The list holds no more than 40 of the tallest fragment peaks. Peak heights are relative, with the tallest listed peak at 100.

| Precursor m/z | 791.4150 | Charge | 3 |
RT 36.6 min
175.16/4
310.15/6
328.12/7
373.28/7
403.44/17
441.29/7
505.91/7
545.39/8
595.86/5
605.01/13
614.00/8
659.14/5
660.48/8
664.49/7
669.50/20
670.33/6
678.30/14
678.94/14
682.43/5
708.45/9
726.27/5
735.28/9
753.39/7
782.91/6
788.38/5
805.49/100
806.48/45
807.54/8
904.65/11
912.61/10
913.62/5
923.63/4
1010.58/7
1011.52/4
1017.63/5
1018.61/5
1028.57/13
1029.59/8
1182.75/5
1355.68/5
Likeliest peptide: PGFATHAASTSPTELVPYGLSLR (almost certain)
Modifications: none
Error: +2.5 ppm
Explained intensity: 76%
Organism: Mus musculus
Precursor neutral mass: 2371.223 Da
Order not shown by the fragments: P1-A4, T5-A7, S9-S11, P12-T13, G19-L22
Labelled peaks: 805.49 -> y7, 806.48 -> y7 iso1, 669.50 -> b14-H2O++, 403.44 -> y7++, 678.30 -> b14++, 605.01 -> b13-H2O++, 1028.57 -> b11, 904.65 -> y8, 708.45 -> y6, 735.28 -> b15++ or b8-H2O, 545.39 -> y5, 614.00 -> b13++, 1029.59 -> b11 iso1, 505.91 -> b11-H2O++, 1010.58 -> b11-H2O, 373.28 -> b4, 753.39 -> b8, 788.38 -> y7-NH3, 1017.63 -> y9, 682.43 -> b7, 1355.68 -> b14, 1011.52 -> b11-H2O iso1, 923.63 -> b10-H2O, 175.16 -> y1

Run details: Source organism: Mus musculus. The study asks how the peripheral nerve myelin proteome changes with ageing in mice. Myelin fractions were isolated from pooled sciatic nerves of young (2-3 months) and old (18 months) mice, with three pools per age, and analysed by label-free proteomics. The sample: strain: C57BL/6J; material: sciatic nerve myelin fraction (pooled nerves); extract: myelin isolated by sucrose gradient ultracentrifugation. Digestion of the proteins employed trypsin. Run on Orbitrap Fusion Lumos, fragmented with HCD. Fragment tolerance: 0.5 m/z.